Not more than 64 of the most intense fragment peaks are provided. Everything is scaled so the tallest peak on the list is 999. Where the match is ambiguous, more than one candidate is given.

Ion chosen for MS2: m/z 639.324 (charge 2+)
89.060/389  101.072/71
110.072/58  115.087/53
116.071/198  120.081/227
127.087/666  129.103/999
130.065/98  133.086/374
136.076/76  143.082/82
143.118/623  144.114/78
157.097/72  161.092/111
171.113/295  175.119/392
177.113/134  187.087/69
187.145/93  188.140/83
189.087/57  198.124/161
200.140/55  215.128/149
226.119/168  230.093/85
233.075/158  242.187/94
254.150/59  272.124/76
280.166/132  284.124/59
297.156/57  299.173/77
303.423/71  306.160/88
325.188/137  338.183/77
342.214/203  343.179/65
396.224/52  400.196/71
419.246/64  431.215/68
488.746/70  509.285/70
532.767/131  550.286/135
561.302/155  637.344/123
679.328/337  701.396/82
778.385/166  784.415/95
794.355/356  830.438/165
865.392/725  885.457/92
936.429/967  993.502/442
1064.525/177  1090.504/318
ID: (carb)-AVKAADEMLMR - moderate, 70%; else AVK(carb)AADEMLMR - very low, 20%
Too few site-determining ions to place the modification firmly.
Organism: Candidatus Nitrospira
Identified fragments (best match):
  175.119 y1
  306.160 y2
  325.188 b3-NH3
  342.214 b3
  396.224 b4-NH3
  419.246 y3
  532.767 y9 2+
  550.286 y4
  679.328 y5
  794.355 y6
  865.392 y7
  936.429 y8
  1064.525 y9

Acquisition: Sample source (organism): Candidatus Nitrospira inopinata. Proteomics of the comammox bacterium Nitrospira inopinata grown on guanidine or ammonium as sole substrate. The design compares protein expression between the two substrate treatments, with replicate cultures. Digestion: trypsin. MS instrument: Q Exactive HF | fragmentation: HCD.